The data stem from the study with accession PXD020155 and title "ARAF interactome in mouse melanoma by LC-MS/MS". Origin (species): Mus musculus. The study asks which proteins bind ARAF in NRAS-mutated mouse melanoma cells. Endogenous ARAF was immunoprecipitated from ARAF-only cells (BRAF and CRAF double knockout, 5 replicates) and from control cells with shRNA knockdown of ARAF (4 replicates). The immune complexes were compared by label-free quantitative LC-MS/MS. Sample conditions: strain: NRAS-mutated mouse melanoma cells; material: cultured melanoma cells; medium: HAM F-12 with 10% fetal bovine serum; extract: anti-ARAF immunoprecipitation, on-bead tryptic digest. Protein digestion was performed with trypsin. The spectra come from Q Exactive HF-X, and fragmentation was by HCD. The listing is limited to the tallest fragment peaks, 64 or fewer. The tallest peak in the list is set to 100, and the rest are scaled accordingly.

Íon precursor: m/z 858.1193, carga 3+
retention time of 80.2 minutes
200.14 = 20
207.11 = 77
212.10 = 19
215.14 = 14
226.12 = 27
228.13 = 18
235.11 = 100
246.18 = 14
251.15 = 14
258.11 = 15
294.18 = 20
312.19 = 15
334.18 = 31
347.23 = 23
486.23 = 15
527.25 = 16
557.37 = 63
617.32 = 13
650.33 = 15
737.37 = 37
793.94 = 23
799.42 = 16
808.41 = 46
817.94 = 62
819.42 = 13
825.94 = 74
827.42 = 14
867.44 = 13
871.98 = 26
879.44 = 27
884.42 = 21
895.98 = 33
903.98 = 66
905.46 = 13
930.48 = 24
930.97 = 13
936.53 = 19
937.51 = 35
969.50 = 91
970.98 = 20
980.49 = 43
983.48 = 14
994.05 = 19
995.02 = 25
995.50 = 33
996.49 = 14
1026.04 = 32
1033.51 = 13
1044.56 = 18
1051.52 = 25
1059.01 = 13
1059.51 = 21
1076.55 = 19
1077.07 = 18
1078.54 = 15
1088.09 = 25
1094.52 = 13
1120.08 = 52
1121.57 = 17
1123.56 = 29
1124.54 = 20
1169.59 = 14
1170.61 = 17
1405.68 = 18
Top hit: AYVSTLMGVPGRTM[+15.9949]GVMFTPLTVK
Reliability: 0.55
Could also be: AYVSTLM[+15.9949]GVPGRTMGVMFTPLTVK 0.25; AYVSTLMGVPGRTMGVM[+15.9949]FTPLTVK 0.15
Localization is not certain.
From protein: Eukaryotic translation initiation factor 3 subunit F (Eif3f, Q9DCH4); Protein positions: 219-242; Protein's organism: Mus musculus; Observed mass: 2571.336 Da
Peak labels for the leading candidate: y2 246.18; y3 347.23; y5 557.37; y8 936.53; y15++ 825.94; y17++ 903.98; y18++ 969.50; y19++ 1026.04; y21++ 1120.08; b2 235.11; b3 334.18; b11 1076.55; b17++ 884.42; y15-CH4SO++ 793.94; y21-CH4SO++ 1088.09; a2 207.11; int. TPL-H2O 294.18; int. TPL 312.19